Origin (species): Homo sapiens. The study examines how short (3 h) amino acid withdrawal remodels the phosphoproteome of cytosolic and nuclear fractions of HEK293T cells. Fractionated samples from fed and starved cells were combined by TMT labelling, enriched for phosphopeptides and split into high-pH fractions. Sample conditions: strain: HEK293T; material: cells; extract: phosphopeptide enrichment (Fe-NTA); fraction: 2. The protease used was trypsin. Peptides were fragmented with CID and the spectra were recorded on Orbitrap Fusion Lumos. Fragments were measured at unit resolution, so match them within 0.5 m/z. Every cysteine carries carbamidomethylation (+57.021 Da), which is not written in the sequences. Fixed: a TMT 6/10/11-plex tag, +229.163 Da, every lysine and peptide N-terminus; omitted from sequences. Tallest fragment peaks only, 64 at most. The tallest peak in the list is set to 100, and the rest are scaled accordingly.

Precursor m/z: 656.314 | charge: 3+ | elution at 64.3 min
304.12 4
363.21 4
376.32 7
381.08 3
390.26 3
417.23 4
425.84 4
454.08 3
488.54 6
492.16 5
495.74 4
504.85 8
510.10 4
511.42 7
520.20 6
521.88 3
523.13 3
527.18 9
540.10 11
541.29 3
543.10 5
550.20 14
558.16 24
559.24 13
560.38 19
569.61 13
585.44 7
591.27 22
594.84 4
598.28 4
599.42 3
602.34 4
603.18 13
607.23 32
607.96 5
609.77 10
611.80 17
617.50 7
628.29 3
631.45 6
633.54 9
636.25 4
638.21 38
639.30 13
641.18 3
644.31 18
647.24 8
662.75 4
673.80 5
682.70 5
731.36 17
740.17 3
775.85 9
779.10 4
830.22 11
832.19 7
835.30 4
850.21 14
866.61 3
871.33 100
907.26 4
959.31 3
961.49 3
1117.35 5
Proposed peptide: EVS(ph)PGAGTEVQDALER (99%)
Formula: C76[13C]4H133N21[15N]O33P; Bond coverage: 8 of 15; Source protein: NAD(+) hydrolase SARM1 (SARM1, Q6SZW1); Location: 52-67; Species: Homo sapiens
Fragment matches: 607.23 b3-H2O, 560.38 b9-H2O²⁺, 731.36 y6 or b12-H2O²⁺, 550.20 y10-H2O²⁺, 850.21 b6, 603.18 y5, 569.61 b10-H3PO4²⁺ or b9²⁺, 830.22 y7, 609.77 b10-H2O²⁺, 633.54 b11-H3PO4²⁺, 775.85 b13²⁺, 527.18 b3-H3PO4, 520.20 b9-H3PO4²⁺, 1117.35 y10, 682.70 b11²⁺, 304.12 y2, 417.23 y3, 779.10 b5, 594.84 y11²⁺, 907.26 b7, 959.31 y8